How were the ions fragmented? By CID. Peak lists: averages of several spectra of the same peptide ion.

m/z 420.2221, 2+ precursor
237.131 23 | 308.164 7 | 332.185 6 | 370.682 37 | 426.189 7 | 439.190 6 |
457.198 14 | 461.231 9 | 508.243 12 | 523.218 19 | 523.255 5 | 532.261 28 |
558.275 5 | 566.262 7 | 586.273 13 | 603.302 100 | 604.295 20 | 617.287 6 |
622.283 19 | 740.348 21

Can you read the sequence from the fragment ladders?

The precursor at m/z 420.2221 with charge 2+ has a neutral mass of 838.430 Da.

y series, C-terminal end first, starting from the mass of water plus a proton (19.018):
y? 332.185: +313.167 = an open gap
y? 461.231: +129.046 = E
y? 532.261: +71.030 = A
y? 603.302: +71.041 = A
y? 740.348: +137.046 = H
Gap between the last y ion and the whole peptide (MH+): 99.09 = V

b series from the N-terminal end, starting value H+ (1.007):
b2 237.131: +236.124 = a gap (could be H + V, in either order)
b3 308.164: +71.033 = A
b5 508.243: +200.079 = a gap (could be A + E, or C + P, in either order)
b6 622.283: +114.040 = N
MH+ - H2O - last b ion: 199.14 = a gap (could be A + K, in either order)

Reading, N- to C-terminus: VHAAEN[199.14 Da] (unresolved stretches are given as masses).

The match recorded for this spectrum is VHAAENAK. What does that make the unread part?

AK accounts for the 199.14 gap (calc. 199.132).
Peptide mass: 838.430 Da (calculated).

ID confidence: 99%
Peak labels: 332.185 (y3 +NAK); 461.231 (y4 +E); 532.261 (y5 +A); 603.302 (y6 +A); 740.348 (y7 +H); 370.682 (y7++); 237.131 (b2 +VH); 308.164 (b3 +A); 508.243 (b5 +AE); 622.283 (b6 +N); 586.273 (y6-NH3); 604.295 (y6 isotope)